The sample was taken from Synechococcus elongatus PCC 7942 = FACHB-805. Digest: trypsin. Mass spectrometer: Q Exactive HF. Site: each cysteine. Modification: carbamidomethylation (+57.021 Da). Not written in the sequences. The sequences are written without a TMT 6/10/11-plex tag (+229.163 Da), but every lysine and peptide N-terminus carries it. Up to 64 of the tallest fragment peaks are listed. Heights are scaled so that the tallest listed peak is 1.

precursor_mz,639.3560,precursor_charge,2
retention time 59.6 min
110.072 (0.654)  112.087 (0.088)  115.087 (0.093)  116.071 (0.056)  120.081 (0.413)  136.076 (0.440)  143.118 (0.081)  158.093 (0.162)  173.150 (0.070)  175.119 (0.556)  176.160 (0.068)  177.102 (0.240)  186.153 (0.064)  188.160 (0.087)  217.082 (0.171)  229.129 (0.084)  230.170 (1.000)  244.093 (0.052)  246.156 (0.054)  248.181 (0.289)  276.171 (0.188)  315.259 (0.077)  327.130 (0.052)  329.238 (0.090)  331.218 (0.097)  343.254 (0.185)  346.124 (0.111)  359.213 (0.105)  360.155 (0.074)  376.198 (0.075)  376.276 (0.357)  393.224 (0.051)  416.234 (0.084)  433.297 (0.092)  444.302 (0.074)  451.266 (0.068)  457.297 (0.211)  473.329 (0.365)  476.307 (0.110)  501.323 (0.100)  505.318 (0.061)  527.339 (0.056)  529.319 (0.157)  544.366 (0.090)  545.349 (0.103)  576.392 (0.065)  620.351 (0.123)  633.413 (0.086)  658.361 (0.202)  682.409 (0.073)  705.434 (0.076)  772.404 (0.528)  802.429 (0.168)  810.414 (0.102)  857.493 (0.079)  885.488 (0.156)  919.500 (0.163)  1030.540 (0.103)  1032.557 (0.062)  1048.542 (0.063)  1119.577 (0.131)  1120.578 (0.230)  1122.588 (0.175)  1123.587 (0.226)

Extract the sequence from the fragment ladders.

The precursor's neutral mass is 1276.697 Da, given m/z 639.3560 and charge 2+.

Starting from water plus a proton (19.018), the y series reads from the C-terminus:
y1 175.119: +156.101 = R
y2 246.156: +71.037 = A
y3 393.224: +147.068 = F
y5 620.351: +227.127 = a gap consistent with A + R, or L/I + N, or Q + V
y 919.500: +299.149 = a gap consistent with L/I + W
From: last y ion; to: whole peptide (MH+); difference: 358.20 = E with the terminal +229.16

Beginning at a proton (1.007), read the b ions from the N-terminus:
b1 359.213: +358.206 = E with the terminal +229.16
b2 416.234: +57.021 = G
b3 529.319: +113.085 = L/I
b4 658.361: +129.042 = E
b5 772.404: +114.043 = N
b6 885.488: +113.084 = L/I
b7 1032.557: +147.069 = F
From: last b ion; to: whole peptide (MH+ - H2O); difference: 227.14 = a gap consistent with A + R, or L/I + N, or Q + V

The peptide that matches is EGLENIFAR, with a calculated mass of 1276.698 Da. The masses do not tell L from I, so that choice is not read from the ladders.

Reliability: 99%
Peak assignments: cleaved tag 230.170; y1 175.119; b5 772.404; Imm-F 120.081; b4 658.361; y8 919.500; y1-NH3 158.093; b3 529.319; b6 885.488; y5 620.351; b1 359.213; a3 501.323; a1 331.218; Imm-R-NH3 112.087; b2 416.234; y2-NH3 229.129; a6 857.493; y3-NH3 376.198; b7 1032.557; y2 246.156; y3 393.224